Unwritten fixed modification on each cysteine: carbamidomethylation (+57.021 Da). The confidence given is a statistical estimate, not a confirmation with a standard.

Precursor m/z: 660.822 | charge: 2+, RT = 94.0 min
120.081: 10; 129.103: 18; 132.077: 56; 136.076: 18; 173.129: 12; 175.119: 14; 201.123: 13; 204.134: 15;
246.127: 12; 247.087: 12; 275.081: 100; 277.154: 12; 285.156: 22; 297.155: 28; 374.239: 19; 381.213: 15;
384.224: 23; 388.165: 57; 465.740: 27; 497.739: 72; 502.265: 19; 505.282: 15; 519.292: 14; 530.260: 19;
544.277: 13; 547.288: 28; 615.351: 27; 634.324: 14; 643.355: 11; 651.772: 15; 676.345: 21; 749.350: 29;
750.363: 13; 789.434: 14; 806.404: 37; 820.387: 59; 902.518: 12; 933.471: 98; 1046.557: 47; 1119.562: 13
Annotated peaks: 204.134 is y2 +GK; 374.239 is y4 +GL; 505.282 is y5 +M; 634.324 is y6 +E; 749.350 is y7 +D; 820.387 is y8 +A; 933.471 is y9 +L; 1046.557 is y10 +I; 275.081 is b2 +NC; 388.165 is b3 +I; 129.103 is y1-H2O; 247.087 is a2
Proposed sequence: NCILADEMGLGK (prob. 0.99)
PTMs: only the fixed ones; Chemical formula: C54H93N15O19S2; Intensity explained: 45%; Neutral mass: 1319.629 Da

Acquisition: Species: Homo sapiens. The sample: strain: HEK293T; material: cells. The sample was digested using trypsin. Fragmentation by HCD.